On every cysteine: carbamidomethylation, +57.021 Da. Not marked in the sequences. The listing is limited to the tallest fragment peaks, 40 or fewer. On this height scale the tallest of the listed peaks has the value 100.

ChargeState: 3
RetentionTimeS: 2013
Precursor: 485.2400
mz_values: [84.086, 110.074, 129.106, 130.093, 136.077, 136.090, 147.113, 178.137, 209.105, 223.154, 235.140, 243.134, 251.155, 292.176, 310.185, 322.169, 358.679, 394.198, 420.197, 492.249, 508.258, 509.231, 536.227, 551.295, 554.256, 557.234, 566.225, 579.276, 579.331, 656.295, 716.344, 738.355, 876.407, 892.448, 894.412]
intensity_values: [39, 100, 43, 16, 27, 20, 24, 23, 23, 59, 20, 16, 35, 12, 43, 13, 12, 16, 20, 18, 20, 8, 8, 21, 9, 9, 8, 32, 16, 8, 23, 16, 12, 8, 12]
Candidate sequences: {"HIEQAHALEDYK": "99%"}
Calculated monoisotopic mass: 1452.6997 Da
Error: -1.1 ppm
Matched intensity: 49%
Cleavages seen: 6 of 11
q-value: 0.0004
Protein: Dihydroorotate dehydrogenase (quinone) (pyrD, O25655)
Position in protein: 151-162
Precursor neutral mass: 1452.698 Da
Stretches of unproven order: H1-I2, E3-Q4, A5-H6, E9-Y11
Fragment matches: 110.074 Imm-H; 136.077 Imm-Y; 147.113 y1; 209.105 int AH; 223.154 a2; 243.134 int IE; 251.155 b2; 358.679 b6^2+; 394.198 b7^2+; 508.258 b4; 536.227 y4-H2O; 554.256 y4; 716.344 b6; 738.355 y6

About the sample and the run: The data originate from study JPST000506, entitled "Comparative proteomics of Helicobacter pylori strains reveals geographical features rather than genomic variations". The sample: organism: Helicobacter pylori. Proteins were digested with trypsin.